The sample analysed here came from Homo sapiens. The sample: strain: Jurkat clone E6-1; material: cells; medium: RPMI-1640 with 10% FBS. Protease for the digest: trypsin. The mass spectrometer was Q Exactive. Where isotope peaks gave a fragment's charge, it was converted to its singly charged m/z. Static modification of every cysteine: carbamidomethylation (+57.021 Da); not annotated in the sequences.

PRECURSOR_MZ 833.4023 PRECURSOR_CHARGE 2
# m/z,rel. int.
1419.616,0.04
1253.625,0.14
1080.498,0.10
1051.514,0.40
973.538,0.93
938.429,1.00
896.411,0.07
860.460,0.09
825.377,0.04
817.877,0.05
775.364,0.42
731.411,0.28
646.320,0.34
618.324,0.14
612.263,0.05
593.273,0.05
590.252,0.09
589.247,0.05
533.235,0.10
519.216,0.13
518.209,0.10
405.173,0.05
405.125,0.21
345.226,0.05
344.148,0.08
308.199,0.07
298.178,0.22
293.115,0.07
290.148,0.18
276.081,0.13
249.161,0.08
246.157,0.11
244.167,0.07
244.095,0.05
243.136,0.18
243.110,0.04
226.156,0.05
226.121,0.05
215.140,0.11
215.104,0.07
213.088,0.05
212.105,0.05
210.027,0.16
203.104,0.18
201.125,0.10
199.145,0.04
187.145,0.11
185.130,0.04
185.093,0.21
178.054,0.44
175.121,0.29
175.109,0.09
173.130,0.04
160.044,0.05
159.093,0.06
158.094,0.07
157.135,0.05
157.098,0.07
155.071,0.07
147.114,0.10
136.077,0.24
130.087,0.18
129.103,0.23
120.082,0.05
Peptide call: VVNEQTVATMTSEEK
How sure: 0.65
Ions assigned:
y1-H2O 129.103
y1-NH3 130.087
y1 147.114
b2 199.145
y5 593.273
y14-NH3^2 775.364
y7 825.377
y8 896.411